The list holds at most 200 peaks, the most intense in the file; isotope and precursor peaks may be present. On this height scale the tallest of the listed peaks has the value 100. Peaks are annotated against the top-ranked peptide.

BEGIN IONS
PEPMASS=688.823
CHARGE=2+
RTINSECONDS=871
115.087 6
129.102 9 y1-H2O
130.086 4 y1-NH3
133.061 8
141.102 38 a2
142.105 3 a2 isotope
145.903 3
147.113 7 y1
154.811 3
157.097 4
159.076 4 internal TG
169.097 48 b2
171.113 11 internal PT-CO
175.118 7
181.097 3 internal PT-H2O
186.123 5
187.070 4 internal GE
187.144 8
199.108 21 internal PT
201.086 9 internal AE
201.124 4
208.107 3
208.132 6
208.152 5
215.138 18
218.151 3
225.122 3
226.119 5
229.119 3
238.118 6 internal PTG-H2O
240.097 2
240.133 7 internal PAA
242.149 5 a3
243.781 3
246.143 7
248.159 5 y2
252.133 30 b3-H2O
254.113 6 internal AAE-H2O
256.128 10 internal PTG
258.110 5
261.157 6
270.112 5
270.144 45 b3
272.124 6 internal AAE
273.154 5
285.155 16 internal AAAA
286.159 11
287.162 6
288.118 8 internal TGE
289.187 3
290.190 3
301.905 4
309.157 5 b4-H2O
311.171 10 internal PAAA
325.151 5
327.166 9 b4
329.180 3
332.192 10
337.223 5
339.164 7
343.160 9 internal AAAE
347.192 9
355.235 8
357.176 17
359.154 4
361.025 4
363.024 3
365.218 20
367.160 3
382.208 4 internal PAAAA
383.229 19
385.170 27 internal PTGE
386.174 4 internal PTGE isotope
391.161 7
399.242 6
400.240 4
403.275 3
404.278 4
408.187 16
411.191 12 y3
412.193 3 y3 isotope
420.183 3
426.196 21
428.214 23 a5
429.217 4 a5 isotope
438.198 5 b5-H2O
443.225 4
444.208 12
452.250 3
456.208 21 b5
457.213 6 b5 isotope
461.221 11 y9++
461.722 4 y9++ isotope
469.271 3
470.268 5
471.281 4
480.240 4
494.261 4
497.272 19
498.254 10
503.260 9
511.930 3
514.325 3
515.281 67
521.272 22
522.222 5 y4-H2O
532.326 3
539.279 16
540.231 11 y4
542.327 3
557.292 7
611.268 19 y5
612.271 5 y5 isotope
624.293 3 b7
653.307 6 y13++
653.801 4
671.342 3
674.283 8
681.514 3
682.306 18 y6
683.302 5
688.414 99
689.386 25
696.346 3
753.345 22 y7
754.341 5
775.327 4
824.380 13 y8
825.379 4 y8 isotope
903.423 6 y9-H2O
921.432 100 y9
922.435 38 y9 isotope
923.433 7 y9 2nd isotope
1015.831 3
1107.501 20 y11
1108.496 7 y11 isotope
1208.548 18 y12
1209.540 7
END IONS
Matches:
  APTGEPAAAAEM[Dioxidation]TK, 90%
Molecular formula: C56H93N15O23S
Matched intensity: 52%
Cleavages seen: 13 of 13
Order not fixed by the main ion series: none

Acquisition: Protease for the digest: trypsin. Run on Q Exactive, fragmented with HCD.